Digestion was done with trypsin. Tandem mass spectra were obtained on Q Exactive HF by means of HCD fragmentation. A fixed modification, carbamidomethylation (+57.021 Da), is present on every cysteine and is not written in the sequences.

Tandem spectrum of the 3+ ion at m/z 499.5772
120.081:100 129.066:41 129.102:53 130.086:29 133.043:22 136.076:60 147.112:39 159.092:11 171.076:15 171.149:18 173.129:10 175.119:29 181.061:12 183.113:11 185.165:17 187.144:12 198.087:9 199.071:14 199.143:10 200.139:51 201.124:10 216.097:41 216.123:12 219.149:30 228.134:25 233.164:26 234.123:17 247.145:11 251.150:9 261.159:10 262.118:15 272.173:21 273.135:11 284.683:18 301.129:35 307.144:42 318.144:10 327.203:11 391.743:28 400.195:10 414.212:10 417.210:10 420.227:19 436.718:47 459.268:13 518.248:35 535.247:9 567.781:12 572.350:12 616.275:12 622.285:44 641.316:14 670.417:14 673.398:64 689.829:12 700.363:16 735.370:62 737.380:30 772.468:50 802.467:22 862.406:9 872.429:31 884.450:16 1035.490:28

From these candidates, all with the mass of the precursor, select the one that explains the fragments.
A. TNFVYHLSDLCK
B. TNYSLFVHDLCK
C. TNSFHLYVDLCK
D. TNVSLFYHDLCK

TNFVYHLSDLCK, labeled A.

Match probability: 0.99
Ion assignments:
ion	m/z
Imm-F	120.081
y1-H2O	129.102
y1-NH3	130.086
Imm-C(cam)	133.043
Imm-Y	136.076
y1	147.112
int(LS-CO)	173.129
int(LS-H2O)	183.113
b2-H2O	198.087
b2-NH3	199.071
int(LS)	201.124
b2	216.097
int(FV-CO)	219.149
int(NF-CO)	234.123
int(FV)	247.145
int(HL)	251.150
int(NF)	262.118
int(YH-CO)	273.135
int(YH)	301.129
y2	307.144
int(VYH)	400.195
int(YHL)	414.212
y3	420.227
y7++	436.718
y8++	518.248
y4	535.247
y9++	567.781
y5	622.285
y10++	641.316
y11-NH3++	689.829
y6	735.370
y7	872.429
y8	1035.490